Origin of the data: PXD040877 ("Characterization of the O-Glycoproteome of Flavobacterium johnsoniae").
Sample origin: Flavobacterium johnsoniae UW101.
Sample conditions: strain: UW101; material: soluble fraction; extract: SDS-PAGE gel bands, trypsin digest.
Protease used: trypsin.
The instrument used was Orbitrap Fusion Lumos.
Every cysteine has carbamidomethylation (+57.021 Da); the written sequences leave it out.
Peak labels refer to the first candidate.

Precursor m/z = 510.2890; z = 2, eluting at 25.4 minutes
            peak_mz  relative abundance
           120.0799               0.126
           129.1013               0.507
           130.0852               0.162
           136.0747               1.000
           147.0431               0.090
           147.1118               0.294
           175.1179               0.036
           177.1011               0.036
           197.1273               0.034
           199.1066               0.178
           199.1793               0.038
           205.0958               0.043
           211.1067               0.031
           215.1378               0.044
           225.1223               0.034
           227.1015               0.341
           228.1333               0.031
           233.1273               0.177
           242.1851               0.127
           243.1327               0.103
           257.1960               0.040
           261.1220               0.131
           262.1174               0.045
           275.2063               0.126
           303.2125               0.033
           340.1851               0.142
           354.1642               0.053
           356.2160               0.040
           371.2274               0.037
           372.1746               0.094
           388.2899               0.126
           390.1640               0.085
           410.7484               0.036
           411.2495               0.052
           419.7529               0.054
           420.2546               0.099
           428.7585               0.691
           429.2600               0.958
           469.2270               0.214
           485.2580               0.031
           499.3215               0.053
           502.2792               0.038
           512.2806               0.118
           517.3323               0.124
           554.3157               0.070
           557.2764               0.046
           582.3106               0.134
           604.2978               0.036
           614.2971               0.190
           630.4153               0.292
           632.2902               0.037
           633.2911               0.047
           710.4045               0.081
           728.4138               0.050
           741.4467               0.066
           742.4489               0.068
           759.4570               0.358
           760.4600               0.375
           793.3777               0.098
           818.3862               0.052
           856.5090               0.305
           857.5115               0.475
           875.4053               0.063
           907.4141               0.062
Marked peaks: 136.0747 is immonium Y | 428.7585 is y7^2 | 129.1013 is y1-H2O | 759.4570 is y6 | 227.1015 is int. PE | 856.5090 is y7 | 147.1118 is y1 | 630.4153 is y5 | 469.2270 is int. PEIE | 199.1066 is int. PE-CO | 233.1273 is a2 | 130.0852 is y1-NH3 | 340.1851 is int. PEI | 582.3106 is int. PEIEL | 261.1220 is b2 | 242.1851 is int. LK | 275.2063 is y2 | 388.2899 is y3 | 517.3323 is y4 | 243.1327 is int. EI | 372.1746 is int. EIE | 390.1640 is b3 | 710.4045 is int. PEIELK | 741.4467 is y6-H2O | 419.7529 is y7-H2O^2 | 499.3215 is y4-H2O | 354.1642 is int. EIE-H2O | 215.1378 is int. EI-CO | 257.1960 is y2-H2O | 356.2160 is int. IEL | 632.2902 is b5 | 371.2274 is y6-H2O^2 | 604.2978 is a5 | 225.1223 is int. EI-H2O | 485.2580 is int. EIEL
Candidate: YPEIELKK
Confidence in the match: 99%
Other possibilities: none
Modified residues: none
Formula: C48H78N10O14
Calculated monoisotopic mass: 1018.5699 Da
Intensity explained: 65%
Bonds covered: 7 of 7
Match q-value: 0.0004
Protein's organism: Flavobacterium johnsoniae
Observed mass: 1018.563 Da